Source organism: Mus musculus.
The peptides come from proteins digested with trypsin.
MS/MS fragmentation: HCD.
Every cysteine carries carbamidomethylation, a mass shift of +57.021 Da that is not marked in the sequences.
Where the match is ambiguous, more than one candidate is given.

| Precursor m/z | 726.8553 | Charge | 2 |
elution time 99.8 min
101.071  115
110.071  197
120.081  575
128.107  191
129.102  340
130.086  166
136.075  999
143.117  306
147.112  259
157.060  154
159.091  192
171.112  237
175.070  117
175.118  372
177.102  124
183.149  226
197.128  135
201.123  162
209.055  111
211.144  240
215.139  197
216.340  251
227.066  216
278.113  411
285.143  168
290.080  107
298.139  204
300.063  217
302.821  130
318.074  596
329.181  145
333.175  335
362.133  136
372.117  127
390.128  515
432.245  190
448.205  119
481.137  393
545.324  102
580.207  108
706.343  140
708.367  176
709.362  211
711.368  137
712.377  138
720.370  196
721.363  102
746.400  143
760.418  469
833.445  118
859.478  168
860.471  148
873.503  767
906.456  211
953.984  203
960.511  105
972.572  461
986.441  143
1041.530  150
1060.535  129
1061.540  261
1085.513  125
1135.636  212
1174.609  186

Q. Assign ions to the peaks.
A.
y1 +K	147.11
y3 +GE	333.18
y4 +V	432.25
y5 +L	545.32
y7 +SQ	760.42
y8 +L	873.50
y9 +V	972.57
y10 +Y	1135.64
b2 +(ac)-DC	318.07
b3 +Y	481.14
b4 +V	580.21
y1-H2O	129.10
y1-NH3	130.09
b2-H2O	300.06
a2	290.08
LSQ internal	329.18
immonium Q	101.07
immonium Y	136.08

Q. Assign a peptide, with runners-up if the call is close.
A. (ac)-DCYVLSQLVGEK
Reliability: good, 85%
Alternative assignments: something unlisted - speculative, 15%

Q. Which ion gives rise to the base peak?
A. What appears at m/z 136.075 is immonium Y, namely the immonium ion of tyrosine.

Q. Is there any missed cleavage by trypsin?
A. No site was missed.

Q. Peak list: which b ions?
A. b2, b3 and b4.

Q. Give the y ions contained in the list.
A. y1, y3, y4, y5, y7, y8, y9 and y10.